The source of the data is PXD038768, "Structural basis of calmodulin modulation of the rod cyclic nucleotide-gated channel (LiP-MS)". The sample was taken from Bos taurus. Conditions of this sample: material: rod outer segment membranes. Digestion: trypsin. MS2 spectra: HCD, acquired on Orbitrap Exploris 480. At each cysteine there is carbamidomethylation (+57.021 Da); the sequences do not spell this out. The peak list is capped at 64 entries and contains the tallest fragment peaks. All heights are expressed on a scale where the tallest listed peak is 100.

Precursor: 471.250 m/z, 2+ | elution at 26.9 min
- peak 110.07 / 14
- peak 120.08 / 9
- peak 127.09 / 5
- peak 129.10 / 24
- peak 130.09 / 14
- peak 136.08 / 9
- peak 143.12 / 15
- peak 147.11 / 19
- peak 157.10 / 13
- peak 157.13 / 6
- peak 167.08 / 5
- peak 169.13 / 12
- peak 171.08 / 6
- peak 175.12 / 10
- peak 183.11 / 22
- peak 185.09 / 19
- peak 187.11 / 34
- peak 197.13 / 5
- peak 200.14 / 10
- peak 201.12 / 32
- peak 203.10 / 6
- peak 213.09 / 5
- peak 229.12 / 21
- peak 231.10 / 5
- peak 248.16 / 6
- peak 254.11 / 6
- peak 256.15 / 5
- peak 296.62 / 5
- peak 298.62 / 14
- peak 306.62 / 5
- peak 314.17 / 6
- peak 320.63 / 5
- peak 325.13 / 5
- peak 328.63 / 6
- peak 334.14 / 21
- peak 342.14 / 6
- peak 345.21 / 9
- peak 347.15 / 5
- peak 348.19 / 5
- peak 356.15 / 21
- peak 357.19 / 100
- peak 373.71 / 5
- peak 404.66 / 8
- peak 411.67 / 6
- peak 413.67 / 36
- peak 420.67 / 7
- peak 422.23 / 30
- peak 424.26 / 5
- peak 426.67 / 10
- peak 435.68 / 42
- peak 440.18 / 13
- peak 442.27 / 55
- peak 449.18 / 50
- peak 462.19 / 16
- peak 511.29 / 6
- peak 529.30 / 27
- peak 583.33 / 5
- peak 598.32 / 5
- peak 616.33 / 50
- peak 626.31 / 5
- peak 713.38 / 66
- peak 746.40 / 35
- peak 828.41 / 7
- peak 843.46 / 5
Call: LDPSSPPTK
Probability correct: 0.99
Runners-up: none found
Modifications: none | Formula: C41H68N10O15 | Calculated mass: 940.4866 Da | Explained intensity: 48% | Protein's organism: Bos taurus | Residues the ladder does not order: none
Identified fragments: 129.10 y1-18; 130.09 y1-17; 147.11 y1; 157.10 internal PS-28; 167.08 internal PS-18; 185.09 internal PS; 201.12 a2; 213.09 internal DP; 229.12 b2; 248.16 y2; 256.15 y5-18^2+; 345.21 y3; 348.19 y7-18^2+; 357.19 y7^2+; 424.26 y4-18; 442.27 y4; 511.29 y5-18; 529.30 y5; 598.32 y6-18; 616.33 y6; 713.38 y7; 828.41 y8